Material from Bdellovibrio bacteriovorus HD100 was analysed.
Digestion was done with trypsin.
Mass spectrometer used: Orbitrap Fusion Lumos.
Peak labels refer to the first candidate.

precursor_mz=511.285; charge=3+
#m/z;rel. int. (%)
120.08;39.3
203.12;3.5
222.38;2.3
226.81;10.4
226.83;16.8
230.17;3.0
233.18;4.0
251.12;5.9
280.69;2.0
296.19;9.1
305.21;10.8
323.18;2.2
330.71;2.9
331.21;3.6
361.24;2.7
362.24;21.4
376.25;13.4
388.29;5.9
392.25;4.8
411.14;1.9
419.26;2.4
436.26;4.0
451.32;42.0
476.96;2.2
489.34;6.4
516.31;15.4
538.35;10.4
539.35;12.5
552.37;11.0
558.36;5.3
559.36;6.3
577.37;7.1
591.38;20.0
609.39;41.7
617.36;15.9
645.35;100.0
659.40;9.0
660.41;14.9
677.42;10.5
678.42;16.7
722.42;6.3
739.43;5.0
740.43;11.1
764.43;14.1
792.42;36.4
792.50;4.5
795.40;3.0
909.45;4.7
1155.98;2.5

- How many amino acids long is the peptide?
  9 residues long.

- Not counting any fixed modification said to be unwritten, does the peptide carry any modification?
  Yes, the peptide carries a TMTpro tag on the N-terminus and a TMTpro tag on K9.

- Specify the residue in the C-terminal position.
  Lysine, i.e. K.

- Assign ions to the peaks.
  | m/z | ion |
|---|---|
| 451.32 | y_1 |
| 552.37 | y_2 |
| 609.39 | y_3 |
| 740.43 | y_4 |
| 362.24 | b_1 |
| 516.31 | b_3 |
| 645.35 | b_4 |
| 792.42 | b_5 |
| 591.38 | y_3-18 |
| 296.19 | y_3-18^2+ |
| 722.42 | y_4-18 |
| 617.36 | a_4 |
| 764.43 | a_5 |
| 120.08 | Imm-F |
| 305.21 | tag ion |

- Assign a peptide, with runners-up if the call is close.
  [TMTpro]-GPGEFMGTK[TMTpro]
ID confidence: 99%

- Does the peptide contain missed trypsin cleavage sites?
  Missed sites: 0.